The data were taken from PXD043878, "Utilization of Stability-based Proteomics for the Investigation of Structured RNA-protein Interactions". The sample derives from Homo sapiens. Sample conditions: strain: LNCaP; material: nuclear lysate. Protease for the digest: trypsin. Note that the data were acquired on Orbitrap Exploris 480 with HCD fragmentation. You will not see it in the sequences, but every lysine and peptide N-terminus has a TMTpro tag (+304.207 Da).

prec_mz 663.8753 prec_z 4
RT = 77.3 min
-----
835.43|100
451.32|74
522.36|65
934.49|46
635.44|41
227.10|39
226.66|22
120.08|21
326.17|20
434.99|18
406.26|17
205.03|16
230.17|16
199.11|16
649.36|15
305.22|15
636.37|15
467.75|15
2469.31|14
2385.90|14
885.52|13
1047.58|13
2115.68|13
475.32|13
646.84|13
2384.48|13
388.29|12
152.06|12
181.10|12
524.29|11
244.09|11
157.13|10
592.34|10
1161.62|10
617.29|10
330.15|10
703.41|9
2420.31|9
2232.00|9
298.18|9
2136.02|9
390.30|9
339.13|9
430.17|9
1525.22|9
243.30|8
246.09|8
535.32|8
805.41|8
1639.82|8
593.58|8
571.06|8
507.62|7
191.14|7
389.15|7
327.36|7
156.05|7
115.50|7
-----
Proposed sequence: TWGADVINMTTVPEVVLAK, probability 0.99
Chemical formula: C108[13C]14H200N24[15N]4O34S; Calculated monoisotopic mass: 2651.4854 Da; Matched intensity: 54%; Backbone bonds with an ion: 10 of 18; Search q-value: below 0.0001; Stretches of unproven order: A4-D5, M9-V16
Marked peaks:
int(PE-CO) 199.11
int(PE) 227.10
int(GAD) 244.09
int(NM) 246.09
int(TVP) 298.18
whole tag 305.22
int(VPE) 326.17
b1 406.26
int(WGAD) 430.17
y1 451.32
y2 522.36
b2 592.34
y3 635.44
b3 649.36
b5 835.43
b6 934.49
b7 1047.58
b8 1161.62